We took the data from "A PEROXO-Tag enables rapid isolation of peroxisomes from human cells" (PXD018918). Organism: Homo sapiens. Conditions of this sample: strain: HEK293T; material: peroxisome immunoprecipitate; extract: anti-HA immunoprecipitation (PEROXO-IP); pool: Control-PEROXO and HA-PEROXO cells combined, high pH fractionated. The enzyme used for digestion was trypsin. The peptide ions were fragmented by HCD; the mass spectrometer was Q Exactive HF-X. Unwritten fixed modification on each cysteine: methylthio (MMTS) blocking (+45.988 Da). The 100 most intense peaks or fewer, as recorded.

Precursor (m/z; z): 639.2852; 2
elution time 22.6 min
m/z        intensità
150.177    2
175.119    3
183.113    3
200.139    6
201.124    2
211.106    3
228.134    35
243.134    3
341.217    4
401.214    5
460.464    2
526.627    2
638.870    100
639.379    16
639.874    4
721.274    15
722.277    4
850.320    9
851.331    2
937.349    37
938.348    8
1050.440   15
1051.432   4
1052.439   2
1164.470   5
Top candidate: INISEGNCPER
How sure: 99%
Formula: C50H84N16O19S2
Precursor error: +1.4 ppm
Matched intensity: 53%
Bonds covered: 7 of 10
Residues whose order the peaks leave open: G6-C8, P9-E10
Annotated peaks:
- 937.349: y8
- 228.134: b2
- 1050.440: y9
- 721.274: y6
- 850.320: y7
- 938.348: y8 isotope
- 200.139: a2
- 1164.470: y10
- 401.214: y3
- 341.217: b3
- 722.277: y6 isotope
- 211.106: b2-NH3
- 175.119: y1
- 183.113: internal IS-H2O
- 851.331: y7 isotope
- 201.124: internal IS